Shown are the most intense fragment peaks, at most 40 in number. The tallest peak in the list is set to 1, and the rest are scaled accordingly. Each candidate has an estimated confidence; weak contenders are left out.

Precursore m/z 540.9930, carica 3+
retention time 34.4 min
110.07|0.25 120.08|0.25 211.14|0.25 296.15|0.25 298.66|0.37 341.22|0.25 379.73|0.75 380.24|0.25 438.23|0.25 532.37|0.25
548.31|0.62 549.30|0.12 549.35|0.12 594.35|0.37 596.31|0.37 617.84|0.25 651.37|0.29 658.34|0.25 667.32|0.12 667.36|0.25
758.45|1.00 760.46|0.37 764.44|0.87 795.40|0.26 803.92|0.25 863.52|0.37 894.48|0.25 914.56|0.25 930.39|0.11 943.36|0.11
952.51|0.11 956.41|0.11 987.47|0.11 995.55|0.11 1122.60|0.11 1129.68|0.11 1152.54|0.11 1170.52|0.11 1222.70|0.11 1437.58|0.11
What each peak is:
548.31	y4
758.45	y6 +PI
379.73	y6^2
594.35	b5
764.44	b7 +LG
863.52	b8 +V
110.07	imm H
Peptide candidates: {"HLLVMLGVPILYPR": 0.90}
Chemical formula: C78H129N19O16S
Explained intensity: 39%
Measured neutral mass: 1619.957 Da

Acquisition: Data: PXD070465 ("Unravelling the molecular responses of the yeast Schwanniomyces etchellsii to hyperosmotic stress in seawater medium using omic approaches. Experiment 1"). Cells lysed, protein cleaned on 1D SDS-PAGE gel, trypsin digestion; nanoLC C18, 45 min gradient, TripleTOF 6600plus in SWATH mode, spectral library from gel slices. Recorded for this sample: organism: Schwanniomyces etchellsii; strain: CECT 11406; material: yeast cells. enzyme=trypsin. The instrument was TripleTOF 6600+.